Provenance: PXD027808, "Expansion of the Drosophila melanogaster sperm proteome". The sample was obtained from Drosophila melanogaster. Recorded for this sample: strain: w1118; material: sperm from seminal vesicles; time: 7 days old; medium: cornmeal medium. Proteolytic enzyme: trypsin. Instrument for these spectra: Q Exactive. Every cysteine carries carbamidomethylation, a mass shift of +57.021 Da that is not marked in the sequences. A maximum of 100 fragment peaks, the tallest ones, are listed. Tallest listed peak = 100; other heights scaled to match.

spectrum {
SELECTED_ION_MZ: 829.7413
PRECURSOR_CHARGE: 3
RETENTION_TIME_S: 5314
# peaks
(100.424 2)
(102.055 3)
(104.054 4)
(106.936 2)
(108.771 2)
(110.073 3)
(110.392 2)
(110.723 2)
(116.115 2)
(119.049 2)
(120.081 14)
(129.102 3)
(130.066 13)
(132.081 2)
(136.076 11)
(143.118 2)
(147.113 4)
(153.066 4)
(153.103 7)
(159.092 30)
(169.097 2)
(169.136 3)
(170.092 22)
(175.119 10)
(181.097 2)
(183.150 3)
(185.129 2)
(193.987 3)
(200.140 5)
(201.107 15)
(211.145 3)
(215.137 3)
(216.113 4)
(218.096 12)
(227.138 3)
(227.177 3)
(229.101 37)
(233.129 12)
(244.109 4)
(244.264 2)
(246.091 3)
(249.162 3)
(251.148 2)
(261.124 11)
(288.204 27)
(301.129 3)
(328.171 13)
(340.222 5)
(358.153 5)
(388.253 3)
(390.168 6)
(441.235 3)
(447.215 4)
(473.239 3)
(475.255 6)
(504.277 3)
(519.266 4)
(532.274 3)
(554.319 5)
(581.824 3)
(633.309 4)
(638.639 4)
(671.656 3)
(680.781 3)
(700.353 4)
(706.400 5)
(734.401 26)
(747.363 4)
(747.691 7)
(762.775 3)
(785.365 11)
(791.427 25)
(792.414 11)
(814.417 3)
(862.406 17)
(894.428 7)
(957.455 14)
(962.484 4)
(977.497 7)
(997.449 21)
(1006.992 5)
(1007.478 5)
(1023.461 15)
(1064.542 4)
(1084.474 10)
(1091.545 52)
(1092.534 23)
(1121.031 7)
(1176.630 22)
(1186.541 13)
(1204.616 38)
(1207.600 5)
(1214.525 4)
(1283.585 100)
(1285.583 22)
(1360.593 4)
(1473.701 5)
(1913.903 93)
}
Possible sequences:
1) RYFGPIGWNIPYEFNETDLR	confident, 99%
Molecular formula: C117H163N29O32
Precursor error: +0.1 ppm
Backbone bonds with an ion: 13 of 19
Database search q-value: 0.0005
Protein's organism: Drosophila melanogaster
Interpreted peaks: y1 (175.119), y2 (288.204), y4 (504.277), y5 (633.309), y6 (747.363), y7 (894.428), y8 (1023.461), y9 (1186.541), y10 (1283.585), b6 (734.401), b7 (791.427), b8 (977.497), b9 (1091.545), b10 (1204.616), b14-NH3++ (862.406), a6 (706.400), a10 (1176.630), int PI-CO (183.150), int PI (211.145), int GW-CO (216.113), int PY-CO (233.129), int GW (244.109), int PY (261.124), int WN (301.129), int GWN (358.153), int PYE (390.168), E immonium (102.055), F immonium (120.081), Y immonium (136.076), W immonium (159.092)